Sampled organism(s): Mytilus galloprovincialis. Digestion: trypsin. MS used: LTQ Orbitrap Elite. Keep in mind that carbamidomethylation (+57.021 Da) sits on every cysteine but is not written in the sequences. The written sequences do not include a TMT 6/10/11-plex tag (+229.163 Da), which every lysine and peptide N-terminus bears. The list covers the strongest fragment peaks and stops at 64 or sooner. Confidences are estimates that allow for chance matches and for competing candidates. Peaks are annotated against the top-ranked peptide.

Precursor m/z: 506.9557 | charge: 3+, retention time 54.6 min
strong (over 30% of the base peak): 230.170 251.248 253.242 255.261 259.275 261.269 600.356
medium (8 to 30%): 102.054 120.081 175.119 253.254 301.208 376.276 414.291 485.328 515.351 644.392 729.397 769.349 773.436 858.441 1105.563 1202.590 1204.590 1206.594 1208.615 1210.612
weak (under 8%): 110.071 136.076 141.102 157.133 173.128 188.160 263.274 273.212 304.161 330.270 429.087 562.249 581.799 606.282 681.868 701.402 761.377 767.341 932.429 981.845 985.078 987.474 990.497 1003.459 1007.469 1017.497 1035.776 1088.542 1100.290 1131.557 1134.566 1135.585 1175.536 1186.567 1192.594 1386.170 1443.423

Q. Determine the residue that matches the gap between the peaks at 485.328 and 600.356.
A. For a gap of 115.028, the match is aspartate (D), with residue mass 115.027.

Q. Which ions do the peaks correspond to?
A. 376.276 y1; 1105.563 y7; 301.208 b1; 414.291 b2; 485.328 b3; 600.356 b4; 729.397 b5; 858.441 b6; 515.351 y2-NH3; 644.392 y3-NH3; 773.436 y4-NH3; 1017.497 y6-NH3; 1088.542 y7-NH3; 273.212 a1; 701.402 a5; 102.054 immonium E; 230.170 tag ion

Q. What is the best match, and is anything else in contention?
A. {"AIADEEERK": 0.99}